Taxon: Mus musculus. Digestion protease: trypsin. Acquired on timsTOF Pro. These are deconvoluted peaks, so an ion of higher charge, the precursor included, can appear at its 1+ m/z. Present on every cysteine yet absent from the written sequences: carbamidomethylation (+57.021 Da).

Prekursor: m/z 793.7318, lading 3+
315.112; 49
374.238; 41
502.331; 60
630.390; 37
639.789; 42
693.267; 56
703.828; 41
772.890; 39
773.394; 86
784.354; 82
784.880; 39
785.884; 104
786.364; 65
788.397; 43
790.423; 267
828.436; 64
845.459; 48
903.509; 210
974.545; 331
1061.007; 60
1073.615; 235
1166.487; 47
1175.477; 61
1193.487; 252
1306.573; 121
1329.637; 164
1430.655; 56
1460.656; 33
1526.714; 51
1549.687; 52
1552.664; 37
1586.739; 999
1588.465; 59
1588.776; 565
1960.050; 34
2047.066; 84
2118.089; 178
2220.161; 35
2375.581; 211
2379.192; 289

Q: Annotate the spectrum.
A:
ion	m/z
y3 +NLK	374.238
y4 +K	502.331
y5 +Q	630.390
y6 +C	790.423
y7 +L	903.509
y8 +A	974.545
y9 +V	1073.615
y16	1960.050
y17 +S	2047.066
y18 +A	2118.089
b6	693.267
b10	1193.487
b11 +L	1306.573
y6-NH3	773.394
b3-H2O	315.112
b10-H2O	1175.477

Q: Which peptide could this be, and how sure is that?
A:
#1 CTASCLKNEELVALCQKNLK (99%)

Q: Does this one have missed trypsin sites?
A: The count is 2, after K7 and K17.